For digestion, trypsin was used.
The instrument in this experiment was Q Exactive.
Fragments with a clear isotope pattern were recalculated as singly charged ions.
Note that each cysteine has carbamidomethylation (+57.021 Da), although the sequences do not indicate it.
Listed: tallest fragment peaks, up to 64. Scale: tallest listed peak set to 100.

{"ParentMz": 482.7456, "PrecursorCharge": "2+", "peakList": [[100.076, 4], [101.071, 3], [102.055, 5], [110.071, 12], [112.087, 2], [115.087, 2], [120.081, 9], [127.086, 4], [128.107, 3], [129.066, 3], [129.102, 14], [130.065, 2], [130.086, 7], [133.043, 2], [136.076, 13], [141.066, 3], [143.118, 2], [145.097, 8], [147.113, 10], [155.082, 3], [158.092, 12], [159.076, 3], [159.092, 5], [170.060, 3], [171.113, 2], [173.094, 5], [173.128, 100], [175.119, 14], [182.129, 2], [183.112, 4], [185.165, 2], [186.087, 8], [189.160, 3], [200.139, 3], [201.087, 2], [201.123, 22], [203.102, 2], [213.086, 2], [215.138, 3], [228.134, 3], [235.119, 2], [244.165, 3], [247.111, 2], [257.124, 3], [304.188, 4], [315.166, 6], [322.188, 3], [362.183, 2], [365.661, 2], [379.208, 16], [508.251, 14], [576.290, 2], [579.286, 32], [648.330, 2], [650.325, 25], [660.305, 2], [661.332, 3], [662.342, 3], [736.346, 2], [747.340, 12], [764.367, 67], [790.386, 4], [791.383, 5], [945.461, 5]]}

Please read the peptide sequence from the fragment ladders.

Precursor at m/z 482.7456 and 2+, hence neutral mass 963.477 Da.

y series, C-terminal end first, starting from the mass of water plus a proton (19.018):
y1 175.119: +156.101 = R
y2 322.188: +147.069 = F
y3 379.208: +57.020 = G
y4 508.251: +129.043 = E
y5 579.286: +71.035 = A
y6 650.325: +71.039 = A
y7 764.367: +114.042 = N
Between the last y ion and the whole peptide (MH+): 200.12 = maybe L/I + S, or T + V; order not shown

b-ion ladder, read starting at the N-terminus, from a single proton (1.007):
b2 201.123: +200.116 = maybe L/I + S, or T + V; order not shown
b3 315.166: +114.043 = N

That gives (200.116 Da)NAAEGFR; these steps do not settle the rest.

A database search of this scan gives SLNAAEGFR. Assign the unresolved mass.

- SL: calculated 200.116, observed 200.116
Calculated mass 963.477 Da; observed 963.477 Da.

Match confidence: 99%
What each peak is: 175.119 y1; 322.188 y2; 379.208 y3; 508.251 y4; 579.286 y5; 650.325 y6; 764.367 y7; 201.123 b2; 315.166 b3; 158.092 y1-NH3; 362.183 y3-NH3; 747.340 y7-NH3; 183.112 b2-H2O; 173.128 a2; 173.094 internal-AE-CO; 186.087 internal-NA; 200.139 internal-LN-CO; 201.087 internal-AE; 228.134 internal-LN; 257.124 internal-NAA; 102.055 immonium E; 112.087 immonium R-NH3; 120.081 immonium F